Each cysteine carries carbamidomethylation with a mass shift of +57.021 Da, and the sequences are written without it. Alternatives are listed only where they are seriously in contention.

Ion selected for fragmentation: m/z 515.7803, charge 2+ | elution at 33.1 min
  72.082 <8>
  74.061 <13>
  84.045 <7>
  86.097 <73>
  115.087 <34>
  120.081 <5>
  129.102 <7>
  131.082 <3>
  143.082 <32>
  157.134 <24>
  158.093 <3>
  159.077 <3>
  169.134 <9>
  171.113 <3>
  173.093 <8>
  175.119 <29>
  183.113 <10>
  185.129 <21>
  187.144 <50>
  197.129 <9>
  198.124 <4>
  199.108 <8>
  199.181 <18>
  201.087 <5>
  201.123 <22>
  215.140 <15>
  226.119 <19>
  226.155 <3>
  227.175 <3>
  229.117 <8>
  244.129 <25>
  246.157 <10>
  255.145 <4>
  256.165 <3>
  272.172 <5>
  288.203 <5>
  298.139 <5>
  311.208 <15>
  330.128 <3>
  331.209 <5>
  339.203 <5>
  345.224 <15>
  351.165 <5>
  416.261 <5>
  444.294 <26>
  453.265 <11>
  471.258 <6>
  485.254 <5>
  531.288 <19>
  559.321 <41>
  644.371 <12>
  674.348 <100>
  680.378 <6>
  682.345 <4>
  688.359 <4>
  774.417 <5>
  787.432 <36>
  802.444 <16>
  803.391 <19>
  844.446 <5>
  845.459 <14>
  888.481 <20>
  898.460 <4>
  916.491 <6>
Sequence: AATLDDVVAR
ID confidence: 0.99
Runners-up: none in contention
Modified residues: none
Chemical formula: C43H75N13O16
Error: +0.6 ppm
Bond coverage: 8 of 9
Taxon: Frankia alni
Order taken from the database: none
Ions assigned:
- Imm-V, 72.082
- Imm-T, 74.061
- Imm-L/I, 86.097
- a2, 115.087
- b2, 143.082
- y1-NH3, 158.093
- internal VA, 171.113
- internal AT, 173.093
- y1, 175.119
- internal TL-CO, 187.144
- internal TL-H2O, 197.129
- internal LD-CO, 201.123
- internal TL, 215.140
- b3-H2O, 226.119
- internal LD, 229.117
- b3, 244.129
- y2, 246.157
- internal DDV, 330.128
- b4-H2O, 339.203
- y3, 345.224
- y4, 444.294
- y9-H2O++, 471.258
- y5, 559.321
- y6, 674.348
- y7, 787.432
- y8, 888.481

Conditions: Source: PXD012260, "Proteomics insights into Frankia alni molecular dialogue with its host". The origin of the sample is Frankia alni ACN14a. Experimental condition: strain: ACN14a. The peptides come from proteins digested with trypsin. Acquisition was done on Q Exactive.